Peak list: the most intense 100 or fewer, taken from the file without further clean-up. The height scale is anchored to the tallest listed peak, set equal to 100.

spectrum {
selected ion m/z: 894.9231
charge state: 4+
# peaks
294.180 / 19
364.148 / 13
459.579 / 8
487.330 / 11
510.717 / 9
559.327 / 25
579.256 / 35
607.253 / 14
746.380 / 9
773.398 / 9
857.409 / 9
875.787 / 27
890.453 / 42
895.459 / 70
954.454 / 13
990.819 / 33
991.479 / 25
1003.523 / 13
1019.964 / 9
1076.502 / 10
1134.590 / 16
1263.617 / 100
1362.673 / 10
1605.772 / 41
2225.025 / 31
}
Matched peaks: 1263.617: y10, 890.453: y7, 1605.772: y13, 579.256: a5, 990.819: y25³⁺, 1134.590: y9, 607.253: b5, 364.148: b3, 1003.523: y8, 487.330: y4, 1362.673: y11
Best hit: YAEGWPGERVYAGC[+57.0215]VYIDQVEMIC[+57.0215]NELARK (confidence 0.90)
Modified residues: carbamidomethylation on C14 and carbamidomethylation on C24; Formula: C157H238N42O48S3; Calculated monoisotopic mass: 3575.6636 Da; Bond coverage: 9 of 29; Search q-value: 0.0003; Protein: Serine hydroxymethyltransferase (glyA, A0A060HMT8); Location: 69-98; Precursor neutral mass: 3575.663 Da; Stretches of unproven order: Y1-E3, G4-W5, P6-I17, D18-Q19, C24-E26, L27-K30

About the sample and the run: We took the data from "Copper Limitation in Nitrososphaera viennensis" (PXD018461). Organism: Nitrososphaera viennensis EN76. Recorded for this sample: strain: EN76; material: cells; treatment: copper limitation (TETA chelator); time: 13 days; extract: TRIzol protein extract. The enzyme used for digestion was trypsin. Instrument = Q Exactive Plus. Processing: isotope clusters collapsed and converted to charge 1; other peaks left as measured.